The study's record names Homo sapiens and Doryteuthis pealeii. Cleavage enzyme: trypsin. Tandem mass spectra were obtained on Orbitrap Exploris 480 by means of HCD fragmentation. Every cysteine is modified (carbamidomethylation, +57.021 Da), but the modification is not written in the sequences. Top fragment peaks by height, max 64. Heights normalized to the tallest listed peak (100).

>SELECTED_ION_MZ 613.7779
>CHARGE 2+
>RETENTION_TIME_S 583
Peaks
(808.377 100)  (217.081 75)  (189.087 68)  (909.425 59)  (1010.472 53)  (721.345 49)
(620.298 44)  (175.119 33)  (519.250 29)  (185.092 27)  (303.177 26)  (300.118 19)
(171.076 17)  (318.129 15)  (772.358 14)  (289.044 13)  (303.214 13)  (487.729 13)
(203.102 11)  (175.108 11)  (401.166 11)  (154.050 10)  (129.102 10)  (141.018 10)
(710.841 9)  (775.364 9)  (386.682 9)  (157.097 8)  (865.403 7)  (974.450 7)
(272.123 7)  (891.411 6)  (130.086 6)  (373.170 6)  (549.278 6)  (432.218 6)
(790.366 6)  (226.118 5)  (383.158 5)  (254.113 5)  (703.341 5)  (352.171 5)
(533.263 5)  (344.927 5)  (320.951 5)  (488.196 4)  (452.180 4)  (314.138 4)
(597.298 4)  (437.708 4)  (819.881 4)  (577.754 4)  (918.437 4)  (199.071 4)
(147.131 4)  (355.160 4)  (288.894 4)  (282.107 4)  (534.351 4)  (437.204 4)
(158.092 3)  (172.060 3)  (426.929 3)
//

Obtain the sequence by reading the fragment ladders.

A precursor at m/z 613.7779 with charge 2+ means a neutral mass of 1225.541 Da.

The y series goes from the C-terminus, and its starting value is water plus a proton (19.018):
y1 175.119: +156.101 = R
y2 303.177: +128.058 = Q
y3 432.218: +129.041 = E
y4 519.250: +87.032 = S
y5 620.298: +101.048 = T
y6 721.345: +101.047 = T
y7 808.377: +87.032 = S
y8 909.425: +101.048 = T
y9 1010.472: +101.047 = T
Delta (MH+ - last y): 216.08 = a gap that could be D + T, or E + S

b series | from N-terminus | start H+ (1.007):
b2 217.081: +216.074 = a gap that could be D + T, or E + S
b3 318.129: +101.048 = T

Reading, N- to C-terminus: <216.074>TTSTTSEQR (unresolved stretches are given as masses).

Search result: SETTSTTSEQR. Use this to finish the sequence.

216.074: SE, 216.075 by calculation
Total: 1225.542 Da calculated, 1225.541 Da from the precursor.

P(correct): 99%
Explained peaks: 175.119: y(1) | 303.177: y(2) | 432.218: y(3) | 519.250: y(4) | 620.298: y(5) | 721.345: y(6) | 808.377: y(7) | 909.425: y(8) | 1010.472: y(9) | 217.081: b(2) | 318.129: b(3) | 158.092: y(1)-17 | 703.341: y(6)-18 | 352.171: y(6)-18^2+ | 790.366: y(7)-18 | 891.411: y(8)-18 | 199.071: b(2)-18 | 300.118: b(3)-18 | 401.166: b(4)-18 | 488.196: b(5)-18 | 189.087: a(2) | 175.108: internal TT-28 | 185.092: internal TT-18 | 203.102: internal TT